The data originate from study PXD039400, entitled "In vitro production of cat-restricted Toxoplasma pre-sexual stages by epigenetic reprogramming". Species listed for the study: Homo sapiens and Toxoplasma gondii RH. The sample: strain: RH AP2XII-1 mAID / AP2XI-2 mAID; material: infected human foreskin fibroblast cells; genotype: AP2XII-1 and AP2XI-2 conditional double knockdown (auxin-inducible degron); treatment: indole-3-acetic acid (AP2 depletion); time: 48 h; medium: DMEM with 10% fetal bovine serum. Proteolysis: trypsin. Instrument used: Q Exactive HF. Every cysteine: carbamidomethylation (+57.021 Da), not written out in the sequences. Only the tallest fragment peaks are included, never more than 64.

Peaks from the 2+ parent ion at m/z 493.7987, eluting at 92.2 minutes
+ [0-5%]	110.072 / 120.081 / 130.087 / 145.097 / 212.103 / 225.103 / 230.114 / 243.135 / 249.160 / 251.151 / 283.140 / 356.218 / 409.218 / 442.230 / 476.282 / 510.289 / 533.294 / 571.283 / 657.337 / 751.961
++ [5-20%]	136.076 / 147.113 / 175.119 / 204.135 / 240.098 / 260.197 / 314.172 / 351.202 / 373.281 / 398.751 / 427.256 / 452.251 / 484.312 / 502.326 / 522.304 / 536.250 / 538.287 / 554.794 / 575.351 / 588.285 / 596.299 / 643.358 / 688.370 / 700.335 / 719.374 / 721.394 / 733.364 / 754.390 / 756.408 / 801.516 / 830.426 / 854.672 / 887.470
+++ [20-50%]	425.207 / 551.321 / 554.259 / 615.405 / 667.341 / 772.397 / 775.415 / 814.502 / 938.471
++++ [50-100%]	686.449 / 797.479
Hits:
- ATQALELLK (confidence 0.99)
Elemental formula: C44H79N11O14 | Bonds covered: 7 of 8 | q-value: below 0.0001 | Order not shown by the fragments: A1-T2
Annotation:
130.087 y1-NH3+
145.097 a2+
147.113 y1+
212.103 internal TQ-H2O
230.114 internal TQ
243.135 internal LE
260.197 y2+
283.140 b3-H2O+
314.172 internal ALE
356.218 internal LEL
373.281 y3+
398.751 y7-H2O++
427.256 internal ALEL
442.230 internal QALE
484.312 y4-H2O+
502.326 y4+
596.299 b6-H2O+
615.405 y5+
686.449 y6+
797.479 y7-NH3+
814.502 y7+